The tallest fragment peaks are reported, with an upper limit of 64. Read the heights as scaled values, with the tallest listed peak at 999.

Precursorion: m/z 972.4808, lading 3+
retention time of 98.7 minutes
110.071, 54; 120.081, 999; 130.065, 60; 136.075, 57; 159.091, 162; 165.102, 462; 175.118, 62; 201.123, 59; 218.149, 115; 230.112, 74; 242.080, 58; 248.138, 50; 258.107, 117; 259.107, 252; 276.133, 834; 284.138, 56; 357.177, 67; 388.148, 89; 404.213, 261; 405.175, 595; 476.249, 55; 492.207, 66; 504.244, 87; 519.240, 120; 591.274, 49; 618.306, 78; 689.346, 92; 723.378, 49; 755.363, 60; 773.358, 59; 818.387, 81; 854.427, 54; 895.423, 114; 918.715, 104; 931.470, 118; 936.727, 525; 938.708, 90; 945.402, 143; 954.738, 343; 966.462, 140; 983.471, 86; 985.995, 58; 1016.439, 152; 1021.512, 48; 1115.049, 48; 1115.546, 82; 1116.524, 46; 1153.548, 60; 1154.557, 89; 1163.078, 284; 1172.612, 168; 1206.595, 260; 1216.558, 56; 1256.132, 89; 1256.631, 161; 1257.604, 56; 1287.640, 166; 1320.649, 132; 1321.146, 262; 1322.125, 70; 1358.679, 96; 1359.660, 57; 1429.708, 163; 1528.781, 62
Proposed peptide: FQEVSPWATFGHVAAN[Deamidated]GAILEAVDGEAK
Posterior probability: 0.99
Mods: deamidation on N16 | Calculated mass: 2914.4137 Da | Error: +2.3 ppm | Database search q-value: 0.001 | Observed mass: 2914.421 Da | Order not shown by the fragments: F1-Q2, P6-W7, T9-H12, G17-I19, G25-E26, A27-K28
What each peak is: 218.15 y2; 404.21 y4; 519.24 y5; 618.31 y6; 689.35 y7; 818.39 y8; 931.47 y9; 1172.61 y12; 1287.64 y13; 1358.68 y14; 1429.71 y15; 1528.78 y16; 986.00 y20++; 1021.51 y21++; 1163.08 y23++; 1206.60 y24++; 1256.13 y25++; 1320.65 y26++; 276.13 b2; 405.18 b3; 504.24 b4; 591.27 b5; 201.12 y2-NH3; 1154.56 y23-NH3++; 259.11 b2-NH3; 388.15 b3-NH3; 248.14 a2; 476.25 a4; 230.11 internal QE-CO; 258.11 internal QE; 284.14 internal PW; 357.18 internal QEV; 110.07 Imm-H; 120.08 Imm-F; 159.09 Imm-W; 1256.63 y25++ iso1; 1321.15 y26++ iso1

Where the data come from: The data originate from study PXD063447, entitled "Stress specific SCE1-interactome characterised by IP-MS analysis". The sample under study is from Arabidopsis thaliana. Experimental condition: material: root culture anti-GFP immunoprecipitate; genotype: pMDS1-SHR (GFP negative control line). enzyme=trypsin. For these measurements the instrument was Q Exactive.